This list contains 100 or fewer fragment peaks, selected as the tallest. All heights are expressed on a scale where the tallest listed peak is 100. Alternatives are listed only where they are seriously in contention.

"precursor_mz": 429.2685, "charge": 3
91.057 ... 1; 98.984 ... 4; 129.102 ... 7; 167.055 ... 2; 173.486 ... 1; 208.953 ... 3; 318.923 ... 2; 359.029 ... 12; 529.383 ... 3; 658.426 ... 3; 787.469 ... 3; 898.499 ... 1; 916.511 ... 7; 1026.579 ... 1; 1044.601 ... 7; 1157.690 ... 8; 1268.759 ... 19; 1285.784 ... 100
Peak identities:
| m/z | ion |
|---|---|
| 1285.784 | precursor+ |
| 1157.690 | y9+ |
| 916.511 | y7+ |
| 1044.601 | y8+ |
| 529.383 | y4+ |
| 787.469 | y6+ |
| 658.426 | y5+ |
| 898.499 | y7-H2O+ |
Proposed peptide: KLKEEEKRLL (99%)
Mods: none | Explained intensity: 71% | Backbone bonds with an ion: 6 of 9 | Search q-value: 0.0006 | Measured neutral mass: 1284.784 Da

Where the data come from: The sample was prepared from Homo sapiens. Sample conditions: run type: fraction series; strain: SK-N-MC expressing HLA-A*02:01; material: cells; health: Ewing sarcoma; treatment: untreated; extract: HLA class I peptides (bb7.2 immunoprecipitation); fraction: 6. Which protease was used? None; the peptides were measured undigested. Note that the instrument was Orbitrap Fusion.